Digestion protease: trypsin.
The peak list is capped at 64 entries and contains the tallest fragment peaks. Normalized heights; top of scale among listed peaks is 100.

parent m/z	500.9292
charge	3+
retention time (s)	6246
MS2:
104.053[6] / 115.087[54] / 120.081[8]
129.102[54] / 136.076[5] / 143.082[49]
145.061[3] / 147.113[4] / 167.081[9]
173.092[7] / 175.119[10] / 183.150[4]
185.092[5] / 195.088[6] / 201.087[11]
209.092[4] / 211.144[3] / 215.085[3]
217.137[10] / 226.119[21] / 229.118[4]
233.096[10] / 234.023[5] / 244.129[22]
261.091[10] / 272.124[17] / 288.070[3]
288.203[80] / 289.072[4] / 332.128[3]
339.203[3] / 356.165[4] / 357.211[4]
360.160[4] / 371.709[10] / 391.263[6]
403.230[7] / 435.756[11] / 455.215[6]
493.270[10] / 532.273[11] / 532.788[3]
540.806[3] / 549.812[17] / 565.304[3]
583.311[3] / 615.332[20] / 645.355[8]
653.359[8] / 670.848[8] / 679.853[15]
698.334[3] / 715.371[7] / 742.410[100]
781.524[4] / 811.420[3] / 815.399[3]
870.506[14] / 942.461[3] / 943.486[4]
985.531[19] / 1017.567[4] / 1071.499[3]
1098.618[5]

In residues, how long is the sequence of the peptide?
13 amino acid residues.

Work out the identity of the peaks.
175.12 = y1 +R | 288.20 = y2 +L | 403.23 = y3 +D | 532.27 = y4 +E | 645.36 = y5 +I | 742.41 = y6 +P | 371.71 = y6++ | 870.51 = y7 +K | 435.76 = y7++ | 985.53 = y8 +D | 493.27 = y8++ | 1098.62 = y9 +L | 549.81 = y9++ | 615.33 = y10++ +M | 679.85 = y11++ +E | 715.37 = y12++ +A | 143.08 = b2 +AA | 272.12 = b3 +E | 540.81 = y9-H2O++ | 670.85 = y11-H2O++ | 115.09 = a2 | 244.13 = a3 | 173.09 = int AE-CO | 183.15 = int PI-CO | 201.09 = int AE | 211.14 = int PI | 229.12 = int LD | 233.10 = int EM-CO | 261.09 = int EM | 332.13 = int AEM | 357.21 = int LDK | 360.16 = int MLD | 455.22 = int PIED | 104.05 = immonium M

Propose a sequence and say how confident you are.
* AAEMLDKPIEDLR [99%]

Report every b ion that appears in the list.
b2 and b3.

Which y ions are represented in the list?
y1, y2, y3, y4, y5, y6, y7, y8, y9, y10, y11 and y12.

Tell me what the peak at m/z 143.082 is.
m/z 143.082 is due to b2, that is, the first 2 residues (AA), charge 1+.

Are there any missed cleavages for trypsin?
No missed cleavages.